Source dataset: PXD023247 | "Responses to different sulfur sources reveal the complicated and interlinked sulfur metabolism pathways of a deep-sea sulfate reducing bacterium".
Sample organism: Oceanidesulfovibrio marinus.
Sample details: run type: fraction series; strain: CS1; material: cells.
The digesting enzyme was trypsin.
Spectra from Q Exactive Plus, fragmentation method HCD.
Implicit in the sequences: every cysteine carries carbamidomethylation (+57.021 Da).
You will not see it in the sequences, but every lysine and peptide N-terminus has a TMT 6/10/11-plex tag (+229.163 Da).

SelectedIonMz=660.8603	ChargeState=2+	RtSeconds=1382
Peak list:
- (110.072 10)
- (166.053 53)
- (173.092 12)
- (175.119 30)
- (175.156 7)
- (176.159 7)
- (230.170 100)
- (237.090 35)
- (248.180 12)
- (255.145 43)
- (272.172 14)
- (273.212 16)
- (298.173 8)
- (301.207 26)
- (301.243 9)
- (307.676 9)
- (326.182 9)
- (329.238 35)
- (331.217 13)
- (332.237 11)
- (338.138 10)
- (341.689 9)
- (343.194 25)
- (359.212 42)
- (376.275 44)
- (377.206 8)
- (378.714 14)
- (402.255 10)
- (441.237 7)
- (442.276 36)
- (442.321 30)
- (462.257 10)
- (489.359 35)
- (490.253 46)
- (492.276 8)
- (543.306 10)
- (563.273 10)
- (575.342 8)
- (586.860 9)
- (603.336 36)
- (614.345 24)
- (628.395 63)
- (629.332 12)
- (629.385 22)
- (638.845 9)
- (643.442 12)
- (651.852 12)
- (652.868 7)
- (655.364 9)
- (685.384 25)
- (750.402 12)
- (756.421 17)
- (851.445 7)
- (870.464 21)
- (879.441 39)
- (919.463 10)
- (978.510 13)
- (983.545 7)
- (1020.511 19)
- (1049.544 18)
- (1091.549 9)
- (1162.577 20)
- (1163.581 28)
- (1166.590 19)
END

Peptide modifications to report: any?
No reportable modification.

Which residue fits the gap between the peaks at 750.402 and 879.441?
They sit 129.039 apart, and that matches glutamate (E) (residue mass 129.043).

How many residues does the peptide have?
It has 11 residues.

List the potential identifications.
ATSGGFEVAPR
Conf.: very high, 99%
Other contenders: none

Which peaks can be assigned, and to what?
230.170	intact tag
255.145	y2-NH3
879.441	b7
442.276	y4
603.336	b5
175.119	y1
301.207	b1
1020.511	y10
1049.544	b9
273.212	a1
272.172	y2
978.510	b8
750.402	b6
651.852	prec-H2O++
919.463	y9
402.255	b2
326.182	y3-NH3
851.445	a7

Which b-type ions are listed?
b1, b2, b5, b6, b7, b8 and b9.

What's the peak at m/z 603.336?
The ion b5 gives the peak at m/z 603.336; it corresponds to the first 5 residues (ATSGG), charge 1+.

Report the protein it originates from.
Sensory/regulatory protein RpfC (DQK91_15265, A0A6P1ZDP1), residues 385 to 395 (other genes whose proteins hold it: 1).